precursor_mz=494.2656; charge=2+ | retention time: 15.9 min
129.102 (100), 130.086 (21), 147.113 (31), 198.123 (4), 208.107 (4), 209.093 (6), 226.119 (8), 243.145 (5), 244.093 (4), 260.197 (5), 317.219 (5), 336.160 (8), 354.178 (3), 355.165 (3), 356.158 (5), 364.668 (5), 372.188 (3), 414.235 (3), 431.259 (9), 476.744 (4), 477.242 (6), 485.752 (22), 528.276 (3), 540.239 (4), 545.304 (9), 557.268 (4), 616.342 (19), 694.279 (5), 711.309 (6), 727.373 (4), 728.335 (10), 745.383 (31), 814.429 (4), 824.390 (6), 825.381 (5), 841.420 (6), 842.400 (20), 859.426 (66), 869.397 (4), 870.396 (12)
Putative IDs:
1. KNEANNGLK, probability 0.99
PTMs: none
Formula: C40H70N14O15
Calculated monoisotopic mass: 986.5145 Da
Intensity explained: 89%
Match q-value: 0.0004
Protein's organism: Escherichia coli
Measured neutral mass: 986.517 Da
Specificity: one end was not made by the enzyme
Fragment ions: y1 = 147.11; y2 = 260.20; y3 = 317.22; y4 = 431.26; y5 = 545.30; y6 = 616.34; y7 = 745.38; y8 = 859.43; b2 = 243.15; b3 = 372.19; b5 = 557.27; b6++ = 336.16; b7 = 728.34; b7++ = 364.67; b8 = 841.42; y1-H2O = 129.10; y1-NH3 = 130.09; y4-NH3 = 414.24; y5-NH3 = 528.28; y7-H2O = 727.37; y8-NH3 = 842.40; b2-NH3 = 226.12; b3-H2O = 354.18; b3-NH3 = 355.17; b5-NH3 = 540.24; b7-NH3 = 711.31; b7-NH3++ = 356.16; b8-NH3 = 824.39; p-NH3++ = 485.75; int NE = 244.09

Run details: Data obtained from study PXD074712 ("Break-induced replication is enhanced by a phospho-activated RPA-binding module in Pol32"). The study covers Escherichia coli and Saccharomyces cerevisiae. Conditions of this sample: material: recombinant Trx-Pol32 RBM (aa 248-264) fusion protein expressed in E. coli; treatment: in vitro kinase reaction with TAP-tagged Rim11. Protein cleavage by trypsin. MS/MS on Orbitrap Exploris 480, fragmentation by HCD.